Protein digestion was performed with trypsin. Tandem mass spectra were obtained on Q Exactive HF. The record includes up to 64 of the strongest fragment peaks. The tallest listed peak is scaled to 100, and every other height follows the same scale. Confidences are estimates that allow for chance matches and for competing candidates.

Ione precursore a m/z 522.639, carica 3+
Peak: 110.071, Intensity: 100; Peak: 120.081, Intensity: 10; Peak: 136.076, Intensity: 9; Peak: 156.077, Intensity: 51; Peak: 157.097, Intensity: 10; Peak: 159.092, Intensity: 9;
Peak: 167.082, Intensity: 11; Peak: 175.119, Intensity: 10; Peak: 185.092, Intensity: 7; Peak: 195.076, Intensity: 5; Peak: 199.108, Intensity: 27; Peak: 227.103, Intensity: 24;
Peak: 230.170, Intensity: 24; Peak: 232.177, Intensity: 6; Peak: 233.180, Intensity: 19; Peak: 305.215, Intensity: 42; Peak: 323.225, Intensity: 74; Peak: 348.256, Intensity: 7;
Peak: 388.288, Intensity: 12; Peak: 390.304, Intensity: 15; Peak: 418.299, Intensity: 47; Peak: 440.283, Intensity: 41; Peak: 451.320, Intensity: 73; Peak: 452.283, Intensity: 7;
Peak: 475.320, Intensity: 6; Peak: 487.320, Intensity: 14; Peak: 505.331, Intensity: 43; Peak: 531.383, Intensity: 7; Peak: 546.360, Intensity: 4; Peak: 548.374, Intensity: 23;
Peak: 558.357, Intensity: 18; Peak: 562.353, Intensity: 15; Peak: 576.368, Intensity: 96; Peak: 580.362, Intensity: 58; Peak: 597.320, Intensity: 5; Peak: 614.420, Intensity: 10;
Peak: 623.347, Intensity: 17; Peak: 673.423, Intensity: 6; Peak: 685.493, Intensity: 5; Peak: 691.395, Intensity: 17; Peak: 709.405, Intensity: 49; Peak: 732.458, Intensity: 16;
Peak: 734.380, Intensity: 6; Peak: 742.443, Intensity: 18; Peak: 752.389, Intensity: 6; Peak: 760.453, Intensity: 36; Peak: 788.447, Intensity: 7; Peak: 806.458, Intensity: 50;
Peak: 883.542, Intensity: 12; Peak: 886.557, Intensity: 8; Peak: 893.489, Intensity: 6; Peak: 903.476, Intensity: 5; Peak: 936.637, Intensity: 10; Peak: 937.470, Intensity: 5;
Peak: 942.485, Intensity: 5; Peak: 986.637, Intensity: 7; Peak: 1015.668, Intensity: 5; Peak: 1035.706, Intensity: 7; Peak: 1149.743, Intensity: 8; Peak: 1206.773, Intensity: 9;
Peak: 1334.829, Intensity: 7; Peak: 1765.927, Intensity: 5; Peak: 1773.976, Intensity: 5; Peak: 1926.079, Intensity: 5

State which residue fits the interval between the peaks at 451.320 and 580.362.
A residue mass of 129.043, that of glutamate (E), matches the observed gap of 129.042.

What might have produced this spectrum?
(+304.21)-ISAPSPEEK(+304.21) 99%

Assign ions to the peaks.
451.320 y1; 580.362 y2; 709.405 y3; 806.458 y4; 893.489 y5; 418.299 b1; 505.331 b2; 576.368 b3; 673.423 b4; 760.453 b5; 562.353 y2-H2O; 691.395 y3-H2O; 788.447 y4-H2O; 487.320 b2-H2O; 558.357 b3-H2O; 742.443 b5-H2O; 390.304 a1; 548.374 a3; 732.458 a5; 157.097 internal PS-CO; 167.082 internal PS-H2O; 185.092 internal PS; 199.108 internal PE-CO; 227.103 internal PE; 305.215 tag ion

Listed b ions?
b1, b2, b3, b4 and b5.

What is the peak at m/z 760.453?
Identity of m/z 760.453: b5 - the first 5 residues (ISAPS), charge 1+.